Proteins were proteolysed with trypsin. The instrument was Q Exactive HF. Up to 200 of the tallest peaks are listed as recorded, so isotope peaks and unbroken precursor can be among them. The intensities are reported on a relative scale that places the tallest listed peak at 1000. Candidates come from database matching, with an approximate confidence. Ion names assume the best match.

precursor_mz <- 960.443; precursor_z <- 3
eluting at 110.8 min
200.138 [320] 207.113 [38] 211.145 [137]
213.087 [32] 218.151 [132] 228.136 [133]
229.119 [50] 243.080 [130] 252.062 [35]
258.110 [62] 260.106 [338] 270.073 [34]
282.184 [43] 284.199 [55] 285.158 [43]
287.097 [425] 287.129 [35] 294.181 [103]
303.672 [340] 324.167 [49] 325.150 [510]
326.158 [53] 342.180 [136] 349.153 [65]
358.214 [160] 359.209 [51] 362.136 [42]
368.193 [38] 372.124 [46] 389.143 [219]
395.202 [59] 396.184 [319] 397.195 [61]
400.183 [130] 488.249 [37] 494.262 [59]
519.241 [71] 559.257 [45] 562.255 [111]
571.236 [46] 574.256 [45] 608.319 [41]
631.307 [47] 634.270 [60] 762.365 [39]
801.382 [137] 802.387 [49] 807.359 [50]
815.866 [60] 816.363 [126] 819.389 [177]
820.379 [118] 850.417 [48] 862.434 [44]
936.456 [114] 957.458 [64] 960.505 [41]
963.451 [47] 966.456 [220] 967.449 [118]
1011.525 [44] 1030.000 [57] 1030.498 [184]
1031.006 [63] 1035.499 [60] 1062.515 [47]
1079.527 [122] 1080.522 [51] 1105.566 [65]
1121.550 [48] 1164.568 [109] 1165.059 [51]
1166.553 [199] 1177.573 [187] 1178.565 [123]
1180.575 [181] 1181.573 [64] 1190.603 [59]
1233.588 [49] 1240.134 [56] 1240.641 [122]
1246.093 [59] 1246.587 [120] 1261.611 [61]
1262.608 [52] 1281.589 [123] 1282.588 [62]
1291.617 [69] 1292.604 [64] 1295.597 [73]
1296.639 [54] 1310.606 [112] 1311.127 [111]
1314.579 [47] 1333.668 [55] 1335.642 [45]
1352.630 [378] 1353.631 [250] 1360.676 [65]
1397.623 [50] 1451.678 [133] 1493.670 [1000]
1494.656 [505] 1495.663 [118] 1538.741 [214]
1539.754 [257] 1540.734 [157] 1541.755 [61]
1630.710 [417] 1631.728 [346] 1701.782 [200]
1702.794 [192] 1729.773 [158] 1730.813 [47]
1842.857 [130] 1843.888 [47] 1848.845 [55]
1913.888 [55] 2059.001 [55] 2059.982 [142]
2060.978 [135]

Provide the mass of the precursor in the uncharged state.
Mass (neutral) 2878.307 Da, computed as (m/z − 1.00728) × 3.

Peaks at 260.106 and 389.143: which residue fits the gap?
Delta = 129.037; match: glutamate (E) (residue mass 129.043).

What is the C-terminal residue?
R, arginine.

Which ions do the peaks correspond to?
562.26 = y5; 936.46 = y8; 1035.50 = y9; 1166.55 = y10; 1281.59 = y11; 1493.67 = y13; 1630.71 = y14; 815.87 = y14²⁺; 1729.77 = y15; 1842.86 = y16; 1913.89 = y17; 957.46 = y17²⁺; 1164.57 = y21²⁺; 1246.09 = y22²⁺; 1310.61 = y23²⁺; 260.11 = b2; 389.14 = b3; 287.13 = y2-NH3; 807.36 = y14-NH3²⁺; 1062.52 = y19-H2O²⁺; 243.08 = b2-NH3; 372.12 = b3-NH3; 963.45 = b17-H2O²⁺; 1246.59 = y22²⁺+i; 1282.59 = y11+i

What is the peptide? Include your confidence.
1. MQEYSVEVALVHPDDMVNLFGSNER [90%]

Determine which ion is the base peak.
m/z 1493.670 is assigned as y13, that is, the last 13 residues (PDDMVNLFGSNER), charge 1+.

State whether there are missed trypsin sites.
No, none.

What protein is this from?
PhoH-like protein (IGS65_000655, A0AAX1K2P1), residues 1 to 25.